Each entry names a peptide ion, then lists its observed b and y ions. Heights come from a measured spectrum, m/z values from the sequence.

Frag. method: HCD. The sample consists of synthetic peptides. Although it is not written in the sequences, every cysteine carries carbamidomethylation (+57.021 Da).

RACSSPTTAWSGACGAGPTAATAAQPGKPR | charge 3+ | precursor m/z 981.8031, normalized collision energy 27
1678.706: 30 (b17)
1621.685: 50 (b16)
1550.647: 20 (b15)
1493.626: 30 (b14)
1450.776: 20 (y16)
1333.595: 20 (b13)
1322.718: 50 (y14)
1265.696: 50 (y13)
1205.537: 30 (b11)
1118.505: 40 (b10)
1067.596: 20 (y11)
1009.944: 10 (b21²⁺)
996.559: 40 (y10)
974.425: 10 (b20²⁺)
932.425: 70 (b9)
925.521: 40 (y9)
913.452: 30 (y20²⁺)
861.388: 20 (b8)
824.474: 40 (y8)
811.346: 10 (b16²⁺)
805.907: 20 (y17²⁺)
753.437: 30 (y7)
725.892: 20 (y16²⁺)
682.399: 20 (y6)
667.301: 20 (b13²⁺)
661.862: 80 (y14²⁺)
633.352: 60 (y13²⁺)
562.240: 30 (b5)
559.756: 20 (b10²⁺)
554.341: 100 (y5)
272.172: 30 (y2)

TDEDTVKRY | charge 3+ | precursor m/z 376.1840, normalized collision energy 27
781.420: 14 (y6)
666.393: 14 (y5)
565.346: 12 (y4)
513.249: 100 (y8²⁺)
466.277: 21 (y3)
455.735: 29 (y7²⁺)
391.214: 14 (y6²⁺)
338.182: 10 (y2)
333.700: 22 (y5²⁺)
217.082: 23 (b2)
182.081: 13 (y1)

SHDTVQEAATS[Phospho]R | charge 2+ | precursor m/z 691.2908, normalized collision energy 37
939.417: 3 (b9)
868.380: 3 (b8)
797.342: 3 (b7)
668.300: 3 (b6)
540.241: 7 (b5)
441.173: 19 (b4)
340.125: 36 (b3)
225.098: 100 (b2)
175.119: 6 (y1)